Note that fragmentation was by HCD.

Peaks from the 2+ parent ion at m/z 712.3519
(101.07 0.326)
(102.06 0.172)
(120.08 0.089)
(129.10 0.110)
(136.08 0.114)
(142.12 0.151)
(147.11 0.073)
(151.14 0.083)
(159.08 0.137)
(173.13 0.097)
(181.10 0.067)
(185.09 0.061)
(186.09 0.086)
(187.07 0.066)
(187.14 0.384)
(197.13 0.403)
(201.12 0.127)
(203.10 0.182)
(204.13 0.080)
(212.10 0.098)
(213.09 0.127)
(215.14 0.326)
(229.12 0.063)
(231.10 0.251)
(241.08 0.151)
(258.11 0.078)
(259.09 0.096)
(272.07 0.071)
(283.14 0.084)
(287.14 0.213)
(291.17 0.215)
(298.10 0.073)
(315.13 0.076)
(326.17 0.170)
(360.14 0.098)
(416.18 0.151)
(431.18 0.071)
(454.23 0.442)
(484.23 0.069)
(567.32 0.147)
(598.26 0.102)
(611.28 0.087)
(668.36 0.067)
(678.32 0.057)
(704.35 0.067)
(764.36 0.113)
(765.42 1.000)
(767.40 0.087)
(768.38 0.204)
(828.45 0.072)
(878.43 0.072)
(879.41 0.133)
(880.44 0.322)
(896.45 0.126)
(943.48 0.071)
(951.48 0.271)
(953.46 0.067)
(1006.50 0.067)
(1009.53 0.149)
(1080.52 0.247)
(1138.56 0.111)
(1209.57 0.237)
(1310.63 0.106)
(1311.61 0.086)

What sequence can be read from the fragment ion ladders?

At charge 2+, a precursor m/z of 712.3519 gives a neutral mass of 1422.689 Da.

y series, C-terminal residue first, counted from water plus a proton (19.018):
y1 147.11: +128.09 = K
y2 204.13: +57.02 = G
y3 291.17: +87.04 = S
y4 454.23: +163.06 = Y
y5 567.32: +113.09 = L/I
y6 668.36: +101.04 = T
y7 765.42: +97.06 = P
y8 880.44: +115.02 = D
y9 951.48: +71.04 = A
y10 1080.52: +129.04 = E
y11 1209.57: +129.05 = E
Spacing between the final y ion and MH+: 214.13 = a gap, perhaps L/I + T

From these steps alone: [gap 214.13]EEADPTLYSGK. Read L as L or I.

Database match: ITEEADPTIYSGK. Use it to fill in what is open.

214.13 Da is IT, whose residues add up to 214.132.
The peptide's calculated mass is 1422.688 Da.

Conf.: near certain
Matched peaks:
mz,ion
102.06,immonium E
129.10,y1-H2O
136.08,immonium Y
147.11,y1
159.08,int(AD-CO)
185.09,int(DP-CO)
187.07,int(AD)
187.14,a2
197.13,b2-H2O
203.10,int(TE-CO)
204.13,y2
213.09,int(DP)
215.14,b2
231.10,int(TE)
241.08,int(EE-H2O)
259.09,int(EE)
291.17,y3
326.17,b3-H2O
360.14,int(TEE)
431.18,int(TEEA)
454.23,y4
567.32,y5
668.36,y6
765.42,y7
880.44,y8
951.48,y9
1080.52,y10
1209.57,y11